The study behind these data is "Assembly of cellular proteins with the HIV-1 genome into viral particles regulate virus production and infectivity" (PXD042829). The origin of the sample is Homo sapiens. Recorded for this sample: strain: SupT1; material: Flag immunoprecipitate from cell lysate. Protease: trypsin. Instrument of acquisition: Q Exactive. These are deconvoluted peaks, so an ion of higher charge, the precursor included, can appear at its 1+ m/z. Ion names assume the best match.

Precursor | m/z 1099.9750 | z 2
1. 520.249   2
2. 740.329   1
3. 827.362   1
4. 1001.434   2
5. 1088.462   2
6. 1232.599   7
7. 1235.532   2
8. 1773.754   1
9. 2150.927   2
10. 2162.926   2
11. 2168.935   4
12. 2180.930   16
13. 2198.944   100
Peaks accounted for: [(520.249, "y6+"), (740.329, "y8+"), (827.362, "y9+"), (1001.434, "y11+"), (1088.462, "y12+"), (1235.532, "y13+"), (1773.754, "y21-NH3+"), (2198.944, "precursor+")]
Leading candidate: FSSSGGGGGGGRFSSSSGYGGGSSR
ID confidence: 90%
Competing matches: none
Mods: none
Bond coverage: 6 of 24
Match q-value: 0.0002
Protein match: Keratin, type I cytoskeletal 9 (KRT9, P35527)
Protein positions: 35-59
Order taken from the database: F1-R12, G18-Y19, G20-R25